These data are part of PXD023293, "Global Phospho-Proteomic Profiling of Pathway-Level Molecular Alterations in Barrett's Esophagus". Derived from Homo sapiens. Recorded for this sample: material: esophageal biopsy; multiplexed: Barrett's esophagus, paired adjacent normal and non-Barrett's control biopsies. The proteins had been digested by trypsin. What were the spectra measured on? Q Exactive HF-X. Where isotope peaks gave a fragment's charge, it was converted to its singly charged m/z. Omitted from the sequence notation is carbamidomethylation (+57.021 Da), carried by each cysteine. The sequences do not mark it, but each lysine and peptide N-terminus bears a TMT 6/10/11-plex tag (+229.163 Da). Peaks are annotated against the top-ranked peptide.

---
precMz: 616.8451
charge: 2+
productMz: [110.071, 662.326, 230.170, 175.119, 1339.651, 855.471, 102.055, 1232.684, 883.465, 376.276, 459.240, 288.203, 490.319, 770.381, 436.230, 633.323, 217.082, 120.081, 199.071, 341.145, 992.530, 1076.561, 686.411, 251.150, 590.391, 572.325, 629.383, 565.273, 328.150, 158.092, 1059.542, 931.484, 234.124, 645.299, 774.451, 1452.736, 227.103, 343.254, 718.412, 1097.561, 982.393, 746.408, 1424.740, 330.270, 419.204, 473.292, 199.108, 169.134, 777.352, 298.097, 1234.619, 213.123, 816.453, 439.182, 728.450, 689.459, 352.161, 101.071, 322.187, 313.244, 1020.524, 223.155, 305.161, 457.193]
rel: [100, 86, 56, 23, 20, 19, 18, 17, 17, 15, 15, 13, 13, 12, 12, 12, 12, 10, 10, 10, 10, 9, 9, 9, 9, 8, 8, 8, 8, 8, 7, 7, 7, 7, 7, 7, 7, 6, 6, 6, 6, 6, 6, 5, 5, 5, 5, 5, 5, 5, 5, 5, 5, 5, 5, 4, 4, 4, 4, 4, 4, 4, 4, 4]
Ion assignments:
mz,ion
102.055,imm. E
120.081,imm. F
158.092,y1-NH3
175.119,y1
230.170,tag ion
288.203,y2
459.240,b2
572.325,b3
774.451,y6
816.453,b5
1232.684,p
First choice: NDIPFELR
ID confidence: 90%
Mods: only the fixed ones | Formula: C53[13C]4H90N13[15N]O16 | Calculated mass: 1231.6764 Da | Explained intensity: 24% | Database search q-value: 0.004 | Protein match: Glutathione S-transferase theta-1 (GSTT1, P30711) | Position in protein: 24-31 | Observed mass: 1231.676 Da | Residues the ladder does not order: N1-D2, P4-F5